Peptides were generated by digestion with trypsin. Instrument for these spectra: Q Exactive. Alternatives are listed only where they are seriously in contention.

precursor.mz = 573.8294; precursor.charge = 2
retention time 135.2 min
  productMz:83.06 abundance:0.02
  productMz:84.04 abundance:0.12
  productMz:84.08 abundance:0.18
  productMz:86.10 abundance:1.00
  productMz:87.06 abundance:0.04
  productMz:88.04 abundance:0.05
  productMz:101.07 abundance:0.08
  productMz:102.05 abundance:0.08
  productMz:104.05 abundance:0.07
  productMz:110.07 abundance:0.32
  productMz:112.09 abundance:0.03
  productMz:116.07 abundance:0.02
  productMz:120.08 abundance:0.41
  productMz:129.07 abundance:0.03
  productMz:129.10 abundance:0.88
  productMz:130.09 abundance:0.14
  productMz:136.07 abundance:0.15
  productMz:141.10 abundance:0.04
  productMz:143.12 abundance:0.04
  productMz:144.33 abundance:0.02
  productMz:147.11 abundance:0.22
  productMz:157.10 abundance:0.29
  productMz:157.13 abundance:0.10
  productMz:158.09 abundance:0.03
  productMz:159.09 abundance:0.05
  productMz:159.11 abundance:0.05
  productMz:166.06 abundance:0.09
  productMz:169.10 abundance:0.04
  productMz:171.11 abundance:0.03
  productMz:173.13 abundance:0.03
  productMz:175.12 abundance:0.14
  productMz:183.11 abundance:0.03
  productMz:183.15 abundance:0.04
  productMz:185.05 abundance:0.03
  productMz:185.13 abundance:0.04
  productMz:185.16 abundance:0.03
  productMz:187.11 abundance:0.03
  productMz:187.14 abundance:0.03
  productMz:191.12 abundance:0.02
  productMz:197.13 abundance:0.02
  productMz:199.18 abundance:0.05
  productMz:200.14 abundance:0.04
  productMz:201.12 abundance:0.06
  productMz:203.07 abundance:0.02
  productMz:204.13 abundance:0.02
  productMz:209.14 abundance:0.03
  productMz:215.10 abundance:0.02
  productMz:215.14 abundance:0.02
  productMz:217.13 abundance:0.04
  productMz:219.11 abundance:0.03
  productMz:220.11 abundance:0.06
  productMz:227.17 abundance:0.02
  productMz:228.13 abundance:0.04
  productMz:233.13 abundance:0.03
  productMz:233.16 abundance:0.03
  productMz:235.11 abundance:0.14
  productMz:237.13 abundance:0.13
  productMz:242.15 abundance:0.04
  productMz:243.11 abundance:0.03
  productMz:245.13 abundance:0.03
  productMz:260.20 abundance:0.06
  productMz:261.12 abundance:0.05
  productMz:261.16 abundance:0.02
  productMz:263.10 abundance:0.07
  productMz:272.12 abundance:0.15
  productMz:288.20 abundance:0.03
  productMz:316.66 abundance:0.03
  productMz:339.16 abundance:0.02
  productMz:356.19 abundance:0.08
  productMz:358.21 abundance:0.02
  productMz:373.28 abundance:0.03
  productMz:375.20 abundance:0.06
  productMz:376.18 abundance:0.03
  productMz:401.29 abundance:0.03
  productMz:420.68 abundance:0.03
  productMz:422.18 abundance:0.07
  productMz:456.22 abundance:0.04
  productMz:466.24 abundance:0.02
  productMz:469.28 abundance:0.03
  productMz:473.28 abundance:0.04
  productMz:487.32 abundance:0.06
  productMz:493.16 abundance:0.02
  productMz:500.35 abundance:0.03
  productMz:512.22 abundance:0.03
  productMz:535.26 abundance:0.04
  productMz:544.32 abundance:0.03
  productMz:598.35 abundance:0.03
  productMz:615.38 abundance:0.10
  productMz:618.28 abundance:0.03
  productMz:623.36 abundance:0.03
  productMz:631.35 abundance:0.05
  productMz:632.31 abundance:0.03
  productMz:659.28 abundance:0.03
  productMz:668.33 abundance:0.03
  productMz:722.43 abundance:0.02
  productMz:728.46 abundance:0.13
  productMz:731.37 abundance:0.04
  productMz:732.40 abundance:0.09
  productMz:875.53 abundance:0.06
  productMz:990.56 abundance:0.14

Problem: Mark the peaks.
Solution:
y1	147.11
y2	260.20
y3	373.28
y4	487.32
y5	615.38
y6	728.46
y7	875.53
y8	990.56
b2	157.10
b3	272.12
y1-NH3	130.09
y5-NH3	598.35
a2	129.10
internal VD-CO	187.11
internal LI-CO	199.18
internal NL-CO	200.14
internal VD	215.10
internal LI	227.17
internal NL	228.13
internal FL-CO	233.16
internal DF-CO	235.11
internal LQ	242.15
internal QN	243.11
internal FL	261.16
internal DF	263.10
internal LQN	356.19
internal DFL	376.18
internal LQNL	469.28
immonium Q-NH3	84.04
immonium K-NH3	84.08
immonium L/I	86.10
immonium N	87.06
immonium D	88.04
immonium Q	101.07
immonium F	120.08

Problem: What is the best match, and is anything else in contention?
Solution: GVDFLQNLIK [0.99]